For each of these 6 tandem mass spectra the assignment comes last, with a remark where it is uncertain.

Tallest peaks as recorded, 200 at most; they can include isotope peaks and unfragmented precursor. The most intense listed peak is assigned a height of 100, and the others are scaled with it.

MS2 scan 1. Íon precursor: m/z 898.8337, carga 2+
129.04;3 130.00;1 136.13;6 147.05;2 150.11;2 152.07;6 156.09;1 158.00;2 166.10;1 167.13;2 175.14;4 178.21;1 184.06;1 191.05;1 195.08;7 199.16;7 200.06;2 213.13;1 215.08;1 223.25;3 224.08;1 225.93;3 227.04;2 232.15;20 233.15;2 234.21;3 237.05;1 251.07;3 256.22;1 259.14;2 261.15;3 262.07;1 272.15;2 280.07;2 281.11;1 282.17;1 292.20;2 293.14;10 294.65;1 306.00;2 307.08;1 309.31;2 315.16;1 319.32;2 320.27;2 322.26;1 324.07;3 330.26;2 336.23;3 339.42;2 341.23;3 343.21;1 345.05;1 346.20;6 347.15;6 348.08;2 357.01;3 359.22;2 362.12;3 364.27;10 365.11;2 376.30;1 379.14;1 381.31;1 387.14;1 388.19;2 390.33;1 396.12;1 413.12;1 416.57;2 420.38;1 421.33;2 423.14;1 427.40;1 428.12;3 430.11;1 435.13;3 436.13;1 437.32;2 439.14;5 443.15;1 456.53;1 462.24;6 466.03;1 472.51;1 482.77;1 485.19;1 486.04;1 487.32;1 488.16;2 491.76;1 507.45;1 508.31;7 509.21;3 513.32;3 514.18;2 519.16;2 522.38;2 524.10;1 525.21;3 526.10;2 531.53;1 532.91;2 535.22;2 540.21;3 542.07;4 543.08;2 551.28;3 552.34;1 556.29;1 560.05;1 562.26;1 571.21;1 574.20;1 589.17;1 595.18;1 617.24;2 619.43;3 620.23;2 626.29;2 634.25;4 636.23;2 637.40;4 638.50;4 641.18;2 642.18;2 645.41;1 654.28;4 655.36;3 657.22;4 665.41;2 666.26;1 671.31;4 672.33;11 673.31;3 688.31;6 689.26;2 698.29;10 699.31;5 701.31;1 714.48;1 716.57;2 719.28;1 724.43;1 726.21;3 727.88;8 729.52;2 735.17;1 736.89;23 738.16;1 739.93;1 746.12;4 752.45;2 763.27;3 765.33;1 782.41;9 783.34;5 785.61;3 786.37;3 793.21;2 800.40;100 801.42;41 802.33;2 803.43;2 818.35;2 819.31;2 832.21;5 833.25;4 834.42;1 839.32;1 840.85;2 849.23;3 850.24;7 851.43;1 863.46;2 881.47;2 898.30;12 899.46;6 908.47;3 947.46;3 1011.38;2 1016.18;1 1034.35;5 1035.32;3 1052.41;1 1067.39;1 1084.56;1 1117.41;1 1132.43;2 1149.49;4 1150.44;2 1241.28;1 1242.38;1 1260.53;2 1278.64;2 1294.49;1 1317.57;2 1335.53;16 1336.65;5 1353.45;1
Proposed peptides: {"LIHGEDS[+79.9663]DSEGDDDGR": "more likely than not, 70%", "LIHGEDSDS[+79.9663]EGDDDGR": "less likely, 30%"}
The peaks do not settle the modification site.
Protein match: (E3-independent) E2 ubiquitin-conjugating enzyme UBE2O (Ube2o, Q6ZPJ3)
Interpreted peaks for the first candidate:
175.14 → y1
199.16 → a2
232.15 → y2
336.23 → a3
346.20 → b3-H2O
347.15 → y3
364.27 → b3
365.11 → b3 M+1
462.24 → y4
522.38 → a5
634.25 → y6
637.40 → a6
736.89 → y14-H3PO4²⁺
763.27 → y7
850.24 → y8
851.43 → y8 M+1
1149.49 → y11-H3PO4
1150.44 → y11-H3PO4 M+1
1335.53 → b12
1336.65 → b12 M+1

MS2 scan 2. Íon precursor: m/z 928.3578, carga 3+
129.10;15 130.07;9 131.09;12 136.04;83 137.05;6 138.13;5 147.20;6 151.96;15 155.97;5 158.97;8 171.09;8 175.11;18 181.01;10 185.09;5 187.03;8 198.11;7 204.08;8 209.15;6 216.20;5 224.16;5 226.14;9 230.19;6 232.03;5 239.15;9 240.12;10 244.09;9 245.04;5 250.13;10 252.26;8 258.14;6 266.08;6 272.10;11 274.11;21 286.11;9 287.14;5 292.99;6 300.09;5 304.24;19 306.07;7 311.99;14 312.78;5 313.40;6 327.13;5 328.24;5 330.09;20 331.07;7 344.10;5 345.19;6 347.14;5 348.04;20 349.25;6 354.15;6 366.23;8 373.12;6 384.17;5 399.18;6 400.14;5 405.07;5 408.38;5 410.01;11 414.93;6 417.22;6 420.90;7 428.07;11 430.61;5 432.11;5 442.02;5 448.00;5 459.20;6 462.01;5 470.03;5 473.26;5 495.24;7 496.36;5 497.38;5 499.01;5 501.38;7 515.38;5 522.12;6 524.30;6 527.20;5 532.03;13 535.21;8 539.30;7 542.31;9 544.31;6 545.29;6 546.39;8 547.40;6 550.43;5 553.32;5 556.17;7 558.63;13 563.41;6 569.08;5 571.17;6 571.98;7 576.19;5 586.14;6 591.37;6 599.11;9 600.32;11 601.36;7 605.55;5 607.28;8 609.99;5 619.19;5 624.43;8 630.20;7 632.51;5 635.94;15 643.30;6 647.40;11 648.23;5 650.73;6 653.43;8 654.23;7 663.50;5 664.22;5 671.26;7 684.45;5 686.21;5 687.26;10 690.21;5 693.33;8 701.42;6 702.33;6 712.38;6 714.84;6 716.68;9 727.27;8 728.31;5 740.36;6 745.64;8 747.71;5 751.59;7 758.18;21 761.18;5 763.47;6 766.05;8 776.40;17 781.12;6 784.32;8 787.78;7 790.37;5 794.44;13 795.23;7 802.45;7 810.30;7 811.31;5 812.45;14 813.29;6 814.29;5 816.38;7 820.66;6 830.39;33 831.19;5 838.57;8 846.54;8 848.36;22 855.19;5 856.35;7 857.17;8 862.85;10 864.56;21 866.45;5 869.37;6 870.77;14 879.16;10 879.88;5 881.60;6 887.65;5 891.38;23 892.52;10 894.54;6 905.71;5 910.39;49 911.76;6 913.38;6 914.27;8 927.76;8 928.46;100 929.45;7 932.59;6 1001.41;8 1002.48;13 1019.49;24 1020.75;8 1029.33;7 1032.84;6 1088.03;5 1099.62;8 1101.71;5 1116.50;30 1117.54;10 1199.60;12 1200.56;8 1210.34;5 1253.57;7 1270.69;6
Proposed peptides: {"SADAGS[+79.9663]QKDSDDSAAT[+79.9663]PQDETIEER": "less likely, 35%", "SADAGSQKDSDDS[+79.9663]AAT[+79.9663]PQDETIEER": "less likely, 35%", "SADAGSQKDS[+79.9663]DDSAAT[+79.9663]PQDETIEER": "less likely, 15%"}
The peaks do not settle the modification site.
Protein match: Triple functional domain protein (Trio, Q0KL02)
Interpreted peaks for the first candidate:
131.09 → a2
175.11 → y1
274.11 → b3
286.11 → y2-H2O
304.24 → y2
327.13 → b4-H2O
345.19 → b4
384.17 → b5-H2O
546.39 → y4
569.08 → b6
647.40 → y5
648.23 → y5 M+1
776.40 → y6
891.38 → y7
892.52 → y7 M+1
1001.41 → y8-H2O
1002.48 → y8-NH3
1019.49 → y8
1116.50 → y9
1117.54 → y9 M+1
1199.60 → y10-H3PO4
1200.56 → y10-H3PO4 M+1
1270.69 → y11-H3PO4

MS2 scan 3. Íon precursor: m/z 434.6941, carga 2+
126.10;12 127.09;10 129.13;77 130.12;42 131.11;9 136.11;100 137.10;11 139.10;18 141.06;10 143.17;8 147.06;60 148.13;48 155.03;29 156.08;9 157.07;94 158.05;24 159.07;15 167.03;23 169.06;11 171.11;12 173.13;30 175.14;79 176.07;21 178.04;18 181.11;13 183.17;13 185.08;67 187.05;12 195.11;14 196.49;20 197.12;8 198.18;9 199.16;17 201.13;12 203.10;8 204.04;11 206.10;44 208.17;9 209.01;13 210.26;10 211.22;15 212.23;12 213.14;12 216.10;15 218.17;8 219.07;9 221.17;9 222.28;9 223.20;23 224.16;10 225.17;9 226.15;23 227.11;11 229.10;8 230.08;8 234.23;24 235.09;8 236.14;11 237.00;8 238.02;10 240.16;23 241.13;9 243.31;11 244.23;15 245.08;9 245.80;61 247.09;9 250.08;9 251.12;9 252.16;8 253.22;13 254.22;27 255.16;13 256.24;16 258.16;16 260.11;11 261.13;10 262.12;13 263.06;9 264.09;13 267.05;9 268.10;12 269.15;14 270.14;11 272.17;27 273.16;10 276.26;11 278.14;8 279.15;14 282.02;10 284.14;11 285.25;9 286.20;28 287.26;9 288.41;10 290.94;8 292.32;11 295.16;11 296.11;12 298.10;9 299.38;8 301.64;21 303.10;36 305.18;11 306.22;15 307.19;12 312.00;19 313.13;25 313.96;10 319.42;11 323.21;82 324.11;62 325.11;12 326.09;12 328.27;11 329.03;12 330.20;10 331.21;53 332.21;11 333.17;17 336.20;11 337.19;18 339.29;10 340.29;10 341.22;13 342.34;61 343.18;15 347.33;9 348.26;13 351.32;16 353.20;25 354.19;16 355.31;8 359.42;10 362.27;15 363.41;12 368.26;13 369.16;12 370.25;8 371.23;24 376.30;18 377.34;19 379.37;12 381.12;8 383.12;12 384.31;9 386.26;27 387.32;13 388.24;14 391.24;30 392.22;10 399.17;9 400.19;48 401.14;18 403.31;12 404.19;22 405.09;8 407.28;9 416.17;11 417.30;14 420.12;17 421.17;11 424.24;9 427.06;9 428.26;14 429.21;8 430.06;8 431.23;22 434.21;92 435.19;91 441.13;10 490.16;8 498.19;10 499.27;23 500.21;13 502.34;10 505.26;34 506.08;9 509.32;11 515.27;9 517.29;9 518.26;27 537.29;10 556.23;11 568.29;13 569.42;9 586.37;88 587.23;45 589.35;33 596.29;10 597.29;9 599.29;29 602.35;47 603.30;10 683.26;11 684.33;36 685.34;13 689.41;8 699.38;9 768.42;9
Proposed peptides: {"SPSVS[+79.9663]PSK": "almost certain, 98%"}
Formula: C33H58N9O16P
Precursor error: -0.3 ppm
Matched intensity: 19%
Bonds covered: 6 of 7
Protein match: Syndetin (Vps50, Q8CI71)
Interpreted peaks:
129.13 → y1-H2O
147.06 → y1
157.07 → a2
185.08 → b2
234.23 → y2
272.17 → b3
299.38 → y5²⁺
331.21 → y3
371.23 → b4
400.19 → y4-H3PO4
498.19 → y4
499.27 → y5-H3PO4
537.29 → b6-H3PO4
586.37 → y6-H3PO4
587.23 → y6-H3PO4 M+1
684.33 → y6
685.34 → y6 M+1

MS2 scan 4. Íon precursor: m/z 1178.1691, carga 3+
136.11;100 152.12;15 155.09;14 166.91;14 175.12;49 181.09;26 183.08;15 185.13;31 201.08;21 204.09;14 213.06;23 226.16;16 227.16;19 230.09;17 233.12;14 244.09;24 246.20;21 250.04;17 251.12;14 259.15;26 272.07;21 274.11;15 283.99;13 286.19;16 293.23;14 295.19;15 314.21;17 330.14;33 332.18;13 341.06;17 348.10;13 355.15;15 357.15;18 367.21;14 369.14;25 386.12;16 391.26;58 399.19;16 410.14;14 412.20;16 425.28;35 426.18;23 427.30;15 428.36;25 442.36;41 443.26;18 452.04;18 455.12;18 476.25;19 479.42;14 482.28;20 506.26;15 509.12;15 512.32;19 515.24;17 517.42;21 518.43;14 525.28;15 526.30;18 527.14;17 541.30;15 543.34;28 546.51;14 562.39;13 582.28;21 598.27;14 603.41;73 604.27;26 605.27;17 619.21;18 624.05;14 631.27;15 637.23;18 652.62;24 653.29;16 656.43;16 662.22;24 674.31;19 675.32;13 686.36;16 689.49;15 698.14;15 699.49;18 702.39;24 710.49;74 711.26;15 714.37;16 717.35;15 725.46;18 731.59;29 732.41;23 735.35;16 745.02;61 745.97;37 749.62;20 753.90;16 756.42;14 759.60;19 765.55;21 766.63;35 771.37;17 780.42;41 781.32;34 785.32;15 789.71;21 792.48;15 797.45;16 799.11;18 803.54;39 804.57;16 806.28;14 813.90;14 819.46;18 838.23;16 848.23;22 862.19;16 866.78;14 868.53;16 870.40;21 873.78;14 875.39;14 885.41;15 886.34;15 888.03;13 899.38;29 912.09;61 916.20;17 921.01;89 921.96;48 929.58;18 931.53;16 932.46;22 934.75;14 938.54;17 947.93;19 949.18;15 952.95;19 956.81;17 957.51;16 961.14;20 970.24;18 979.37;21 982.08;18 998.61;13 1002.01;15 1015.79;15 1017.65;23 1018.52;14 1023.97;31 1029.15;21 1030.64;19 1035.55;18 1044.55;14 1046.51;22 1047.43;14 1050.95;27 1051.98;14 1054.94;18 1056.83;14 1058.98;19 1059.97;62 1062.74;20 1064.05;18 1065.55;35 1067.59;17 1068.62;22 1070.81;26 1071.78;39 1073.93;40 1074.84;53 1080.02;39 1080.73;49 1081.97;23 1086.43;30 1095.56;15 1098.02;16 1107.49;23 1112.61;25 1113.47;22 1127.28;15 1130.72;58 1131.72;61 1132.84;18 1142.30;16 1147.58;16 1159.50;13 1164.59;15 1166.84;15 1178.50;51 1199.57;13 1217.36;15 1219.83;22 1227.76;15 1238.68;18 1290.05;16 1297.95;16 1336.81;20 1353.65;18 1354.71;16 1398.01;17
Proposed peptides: no confident match

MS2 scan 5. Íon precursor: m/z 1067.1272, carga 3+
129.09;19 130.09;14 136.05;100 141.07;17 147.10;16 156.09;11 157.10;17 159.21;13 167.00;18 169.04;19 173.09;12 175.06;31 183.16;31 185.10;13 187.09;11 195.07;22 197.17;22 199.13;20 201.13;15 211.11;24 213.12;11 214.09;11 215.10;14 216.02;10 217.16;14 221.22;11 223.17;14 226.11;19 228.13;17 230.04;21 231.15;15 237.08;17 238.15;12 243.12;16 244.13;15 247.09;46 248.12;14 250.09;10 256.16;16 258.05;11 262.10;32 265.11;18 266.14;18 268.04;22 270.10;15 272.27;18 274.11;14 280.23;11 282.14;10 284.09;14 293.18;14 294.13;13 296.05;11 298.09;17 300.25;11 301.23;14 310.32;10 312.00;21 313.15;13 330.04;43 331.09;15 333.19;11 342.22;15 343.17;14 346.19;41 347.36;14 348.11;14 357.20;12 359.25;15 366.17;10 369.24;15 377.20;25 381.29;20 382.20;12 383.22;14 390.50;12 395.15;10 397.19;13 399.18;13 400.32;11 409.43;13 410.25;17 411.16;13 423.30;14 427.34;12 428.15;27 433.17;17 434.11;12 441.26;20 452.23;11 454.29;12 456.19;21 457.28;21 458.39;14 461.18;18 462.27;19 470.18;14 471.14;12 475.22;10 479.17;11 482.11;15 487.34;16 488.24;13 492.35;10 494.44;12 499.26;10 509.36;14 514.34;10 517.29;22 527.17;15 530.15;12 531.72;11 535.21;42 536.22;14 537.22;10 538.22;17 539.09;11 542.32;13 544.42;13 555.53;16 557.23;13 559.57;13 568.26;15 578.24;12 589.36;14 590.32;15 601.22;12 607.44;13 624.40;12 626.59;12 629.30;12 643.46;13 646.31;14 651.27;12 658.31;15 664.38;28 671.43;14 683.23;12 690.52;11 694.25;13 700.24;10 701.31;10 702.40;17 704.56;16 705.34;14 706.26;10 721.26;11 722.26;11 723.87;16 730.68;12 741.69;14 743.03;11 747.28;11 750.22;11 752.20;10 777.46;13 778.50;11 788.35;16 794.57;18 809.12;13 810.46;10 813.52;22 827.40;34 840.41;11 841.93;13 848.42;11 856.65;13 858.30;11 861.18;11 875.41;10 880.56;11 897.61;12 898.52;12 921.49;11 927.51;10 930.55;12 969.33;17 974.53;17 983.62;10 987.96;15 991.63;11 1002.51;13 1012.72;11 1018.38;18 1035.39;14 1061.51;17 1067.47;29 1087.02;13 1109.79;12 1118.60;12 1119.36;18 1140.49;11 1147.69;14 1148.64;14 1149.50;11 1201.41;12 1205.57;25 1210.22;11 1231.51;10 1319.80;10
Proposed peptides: no peptide assigned

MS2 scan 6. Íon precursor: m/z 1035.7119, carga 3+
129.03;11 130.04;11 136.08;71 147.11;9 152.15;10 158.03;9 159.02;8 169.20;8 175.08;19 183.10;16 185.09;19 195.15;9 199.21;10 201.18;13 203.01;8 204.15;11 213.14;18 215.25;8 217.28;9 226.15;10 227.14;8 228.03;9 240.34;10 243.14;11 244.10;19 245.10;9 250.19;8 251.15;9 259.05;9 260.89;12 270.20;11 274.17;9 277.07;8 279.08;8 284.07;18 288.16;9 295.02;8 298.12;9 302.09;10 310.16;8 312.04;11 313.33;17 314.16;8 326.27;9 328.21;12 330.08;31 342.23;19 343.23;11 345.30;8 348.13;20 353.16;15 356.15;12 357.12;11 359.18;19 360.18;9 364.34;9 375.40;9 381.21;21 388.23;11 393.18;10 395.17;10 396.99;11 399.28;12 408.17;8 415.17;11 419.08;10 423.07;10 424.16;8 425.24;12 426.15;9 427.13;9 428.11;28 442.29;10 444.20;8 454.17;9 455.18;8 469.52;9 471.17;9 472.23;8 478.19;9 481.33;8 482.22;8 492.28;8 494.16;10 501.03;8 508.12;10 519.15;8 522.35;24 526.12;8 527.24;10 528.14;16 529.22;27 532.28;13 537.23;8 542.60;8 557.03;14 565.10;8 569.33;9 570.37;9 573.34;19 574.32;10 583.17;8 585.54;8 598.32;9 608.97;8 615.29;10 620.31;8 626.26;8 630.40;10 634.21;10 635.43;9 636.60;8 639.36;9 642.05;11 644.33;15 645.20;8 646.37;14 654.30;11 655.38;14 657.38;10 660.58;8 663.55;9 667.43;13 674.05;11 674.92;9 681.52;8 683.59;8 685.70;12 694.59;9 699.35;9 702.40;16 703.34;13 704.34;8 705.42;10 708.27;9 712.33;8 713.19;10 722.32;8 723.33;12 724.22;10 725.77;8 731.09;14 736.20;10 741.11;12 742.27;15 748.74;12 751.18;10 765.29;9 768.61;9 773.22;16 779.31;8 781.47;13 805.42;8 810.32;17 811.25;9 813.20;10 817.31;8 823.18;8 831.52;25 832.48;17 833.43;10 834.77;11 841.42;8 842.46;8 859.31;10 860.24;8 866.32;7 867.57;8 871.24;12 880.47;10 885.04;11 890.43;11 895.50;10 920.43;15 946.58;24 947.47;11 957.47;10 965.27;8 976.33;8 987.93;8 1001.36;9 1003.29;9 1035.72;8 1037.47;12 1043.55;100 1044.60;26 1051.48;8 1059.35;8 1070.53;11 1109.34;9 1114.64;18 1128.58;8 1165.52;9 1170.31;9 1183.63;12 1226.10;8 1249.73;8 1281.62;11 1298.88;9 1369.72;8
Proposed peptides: {"RSS[+79.9663]SNES[+79.9663]FSSNQS[+79.9663]ADS[+79.9663]APDEETLALR": "less likely, 15%", "RS[+79.9663]SSNES[+79.9663]FSSNQS[+79.9663]ADS[+79.9663]APDEETLALR": "less likely, 10%", "RS[+79.9663]S[+79.9663]SNESFSSNQS[+79.9663]ADS[+79.9663]APDEETLALR": "less likely, 10%", "RSS[+79.9663]S[+79.9663]NESFSSNQS[+79.9663]ADS[+79.9663]APDEETLALR": "less likely, 5%", "something else": "about even, 60%"}
The peaks do not settle the modification site.
Interpreted peaks for the first candidate:
175.08 → y1
226.15 → b2-H2O
244.10 → b2
270.20 → y2-H2O
288.16 → y2
342.23 → y3-NH3
359.18 → y3
573.34 → y5
702.40 → y6
810.32 → b7-H3PO4
811.25 → b7-H3PO4 M+1
831.52 → y7
832.48 → y7 M+1
946.58 → y8
1043.55 → y9
1044.60 → y9 M+1
1114.64 → y10
1183.63 → y11-H3PO4
1281.62 → y11
1369.72 → y13-H3PO4

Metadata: The sample material stems from Mus musculus. Measurements were performed with Orbitrap Fusion Lumos as the instrument. Expect fragment mass errors of up to 0.5 m/z.